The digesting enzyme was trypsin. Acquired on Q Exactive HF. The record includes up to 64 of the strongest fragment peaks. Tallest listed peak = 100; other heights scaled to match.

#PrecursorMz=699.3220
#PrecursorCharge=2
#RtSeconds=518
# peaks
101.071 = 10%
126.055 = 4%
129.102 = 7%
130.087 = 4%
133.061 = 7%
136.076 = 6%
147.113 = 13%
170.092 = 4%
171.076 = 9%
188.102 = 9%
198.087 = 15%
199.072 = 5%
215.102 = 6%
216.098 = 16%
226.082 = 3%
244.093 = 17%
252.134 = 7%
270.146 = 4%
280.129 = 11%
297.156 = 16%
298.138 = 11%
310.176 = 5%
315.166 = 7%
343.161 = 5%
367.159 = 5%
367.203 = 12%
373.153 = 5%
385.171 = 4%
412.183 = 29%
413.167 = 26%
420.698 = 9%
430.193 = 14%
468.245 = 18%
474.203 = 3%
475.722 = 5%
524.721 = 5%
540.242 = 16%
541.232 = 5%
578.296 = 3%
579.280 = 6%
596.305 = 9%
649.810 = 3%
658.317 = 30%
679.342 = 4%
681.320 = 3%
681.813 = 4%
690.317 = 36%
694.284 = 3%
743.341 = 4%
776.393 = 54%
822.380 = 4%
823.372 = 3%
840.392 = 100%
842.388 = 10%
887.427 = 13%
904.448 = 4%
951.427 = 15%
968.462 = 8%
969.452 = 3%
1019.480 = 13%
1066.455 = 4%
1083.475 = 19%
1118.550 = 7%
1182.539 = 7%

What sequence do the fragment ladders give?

At charge 2+, a precursor m/z of 699.3220 gives a neutral mass of 1396.629 Da.

y series, read from the C-terminus, starting from water plus a proton (19.018):
y1 147.113: +128.095 = K
y2 310.176: +163.063 = Y
y4 468.245: +158.069 = perhaps A + S, or G + T (order unknown)
y5 596.305: +128.060 = Q
y6 743.341: +147.036 = M(+15.99)
y7 840.392: +97.051 = P
y9 1083.475: +243.083 = perhaps D + Q, or E + N, or G + W (order unknown)
y10 1182.539: +99.064 = V
Whole peptide (MH+) minus the last y ion: 215.10 = perhaps N + T, or Q + S (order unknown)

The b series is read from the N-terminus and starts from a proton (1.007):
b2 216.098: +215.091 = perhaps N + T, or Q + S (order unknown)
b3 315.166: +99.068 = V
b4 430.193: +115.027 = D

Between the cleavages of b 430.193 and y 840.392, by the precursor mass: 128.06 = Q

Partial sequence: [215.091 Da]VDQPM[Oxidation]Q[158.069 Da]YK.

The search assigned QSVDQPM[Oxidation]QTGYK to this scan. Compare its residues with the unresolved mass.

215.091: QS, 215.091 by calculation
158.069: TG, 158.069 by calculation
Calculated mass 1396.629 Da; observed 1396.629 Da.

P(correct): 99%
Peak annotations: a1 (101.071); y1-H2O (129.102); y1-NH3 (130.087); Imm-Y (136.076); y1 (147.113); a2 (188.102); b2-H2O (198.087); b2-NH3 (199.072); internal VD (215.102); b2 (216.098); internal DQ (244.093); b3-H2O (297.156); b3-NH3 (298.138); y2 (310.176); b3 (315.166); internal VDQ (343.161); internal QPM[Oxidation] (373.153); b4-H2O (412.183); b4-NH3 (413.167); y7^2 (420.698); b4 (430.193); y4 (468.245); internal PM[Oxidation]QT (474.203); y8-H2O^2 (475.722); b5-H2O (540.242); y5-H2O (578.296); y5-NH3 (579.280); y5 (596.305); y6-CH4SO (679.342); precursor-H2O^2 (690.317); internal PM[Oxidation]QTGY (694.284); y6 (743.341); y7-CH4SO (776.393); y7-H2O (822.380); y7-NH3 (823.372); y7 (840.392); y8-CH4SO (904.448); y8-NH3 (951.427); y9-CH4SO (1019.480); y9-NH3 (1066.455); y9 (1083.475); y10-CH4SO (1118.550); y10 (1182.539)